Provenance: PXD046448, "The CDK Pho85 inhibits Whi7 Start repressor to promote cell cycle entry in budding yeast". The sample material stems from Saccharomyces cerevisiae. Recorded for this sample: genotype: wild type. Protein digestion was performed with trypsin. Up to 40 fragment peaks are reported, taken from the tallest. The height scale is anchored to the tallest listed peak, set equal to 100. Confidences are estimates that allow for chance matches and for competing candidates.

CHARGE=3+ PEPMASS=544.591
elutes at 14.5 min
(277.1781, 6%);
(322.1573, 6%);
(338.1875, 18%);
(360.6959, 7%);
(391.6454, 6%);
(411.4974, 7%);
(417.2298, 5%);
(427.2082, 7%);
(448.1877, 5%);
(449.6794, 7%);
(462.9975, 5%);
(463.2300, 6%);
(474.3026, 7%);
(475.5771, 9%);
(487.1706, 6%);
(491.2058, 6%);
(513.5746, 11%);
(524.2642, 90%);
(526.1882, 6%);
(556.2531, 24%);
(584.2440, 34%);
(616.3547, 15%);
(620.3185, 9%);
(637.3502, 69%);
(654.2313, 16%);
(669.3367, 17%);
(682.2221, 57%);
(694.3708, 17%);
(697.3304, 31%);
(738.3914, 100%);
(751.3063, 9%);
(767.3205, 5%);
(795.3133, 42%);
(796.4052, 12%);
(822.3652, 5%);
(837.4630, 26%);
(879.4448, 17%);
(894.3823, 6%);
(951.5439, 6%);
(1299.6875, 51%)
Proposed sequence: AYT(+79.97)HEIVTLWYR, confident
PTMs: phosphorylation on T3
Molecular formula: C74H107N18O22P
Protein: Cyclin-dependent kinase 1 (CDC28, P00546)
Order taken from the database: A1-E5, Y11-R12
Peaks accounted for: 738.3914 (y5), 524.2642 (y3), 637.3502 (y4), 682.2221 (b5), 1299.6875 (y10-H3PO4), 795.3133 (b6), 584.2440 (b5-H3PO4), 697.3304 (b6-H3PO4), 837.4630 (y6), 338.1875 (y2), 654.2313 (a5), 796.4052 (b7-H3PO4), 620.3185 (y4-NH3), 360.6959 (y5-H2O^2+), 894.3823 (b7), 767.3205 (a6)